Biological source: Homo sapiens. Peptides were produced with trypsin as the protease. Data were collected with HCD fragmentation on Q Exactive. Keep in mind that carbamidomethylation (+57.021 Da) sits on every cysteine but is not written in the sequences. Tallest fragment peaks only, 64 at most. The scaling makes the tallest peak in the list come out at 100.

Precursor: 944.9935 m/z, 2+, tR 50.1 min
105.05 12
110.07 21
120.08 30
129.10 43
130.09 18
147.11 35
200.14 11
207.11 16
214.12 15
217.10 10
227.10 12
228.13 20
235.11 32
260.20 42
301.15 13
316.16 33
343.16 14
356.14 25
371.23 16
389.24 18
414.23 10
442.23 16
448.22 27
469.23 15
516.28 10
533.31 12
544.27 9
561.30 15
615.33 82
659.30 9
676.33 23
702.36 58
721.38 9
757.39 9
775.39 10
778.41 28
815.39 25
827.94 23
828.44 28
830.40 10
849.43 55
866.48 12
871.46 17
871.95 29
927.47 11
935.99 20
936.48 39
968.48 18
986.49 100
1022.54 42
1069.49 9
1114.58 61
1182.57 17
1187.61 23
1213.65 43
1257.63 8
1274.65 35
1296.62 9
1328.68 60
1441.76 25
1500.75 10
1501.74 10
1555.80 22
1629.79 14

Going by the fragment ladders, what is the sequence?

For the precursor at m/z 944.9935 in charge state 2+, the neutral mass is 1887.972 Da.

We read the y series from the C-terminus, starting from water plus a proton (19.018):
y1 147.11: +128.09 = K
y2 260.20: +113.09 = L/I
y3 389.24: +129.04 = E
y5 615.33: +226.09 = a mass that would fit E + P
y6 702.36: +87.03 = S
y7 849.43: +147.07 = F
y8 986.49: +137.06 = H
y9 1114.58: +128.09 = K
y10 1213.65: +99.07 = V
y11 1328.68: +115.03 = D
y12 1441.76: +113.08 = L/I
y13 1555.80: +114.04 = N
Delta mass, final y ion to intact peptide (MH+): 333.18 = an unread stretch

b ladder (N-terminus first), start = proton (1.007):
b2 235.11: +234.10 = a mass that would fit A + Y, or F + S, or H + P
b4 448.22: +213.11 = a mass that would fit G + R, or N + V
b5 561.30: +113.08 = L/I
b6 676.33: +115.03 = D
b7 775.39: +99.06 = V
b(n) 1187.61: +412.22 = an unread stretch
b(n) 1274.65: +87.04 = S
b(n) 1500.75: +226.10 = a mass that would fit E + P
b(n) 1629.79: +129.04 = E
MH+ - H2O - last b ion: 241.18 = a mass that would fit K + L/I

Joining the ladders at b 235.11 and y 1555.80: 99.08 = V

So far the sequence reads [234.10 Da]VNLDVKHFS[226.10 Da]ELK, with masses in place of the unread parts. I and L are not distinguished.

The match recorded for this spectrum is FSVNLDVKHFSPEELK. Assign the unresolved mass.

Gap 234.10 -> FS (234.100)
Gap 226.10 -> PE (226.095)
Peptide mass: 1887.973 Da (calculated).

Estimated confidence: very high, 99%
Explained peaks: 986.49 = y8, 615.33 = y5, 1114.58 = y9, 1328.68 = y11, 702.36 = y6, 849.43 = y7, 129.10 = y1-H2O, 1213.65 = y10, 260.20 = y2, 1022.54 = b9-H2O, 936.48 = prec-NH3²⁺, 1274.65 = b11, 147.11 = y1, 316.16 = b3-H2O, 235.11 = b2, 120.08 = F immonium, 778.41 = y13²⁺, 828.44 = y14²⁺ isotope, 448.22 = b4, 356.14 = int PEE, 1441.76 = y12, 815.39 = b14²⁺, 676.33 = b6, 1187.61 = b10, 827.94 = y14²⁺, 1555.80 = y13, 110.07 = H immonium, 228.13 = int NL, 935.99 = prec-H2O²⁺, 968.48 = y8-H2O, 130.09 = y1-NH3, 389.24 = y3, 871.46 = y15²⁺, 442.23 = int VNLD, 371.23 = y3-H2O, 207.11 = a2, 561.30 = b5, 214.12 = int VN, 469.23 = int PEEL, 343.16 = int NLD, 1629.79 = b14, 301.15 = int SVN, 533.31 = a5, 227.10 = int PE, 200.14 = int NL-CO, 217.10 = b2-H2O, 775.39 = b7, 414.23 = int SVNL, 1500.75 = b13, 721.38 = y12²⁺, 757.39 = b7-H2O, 659.30 = b6-NH3, 544.27 = b5-NH3, 1257.63 = b11-NH3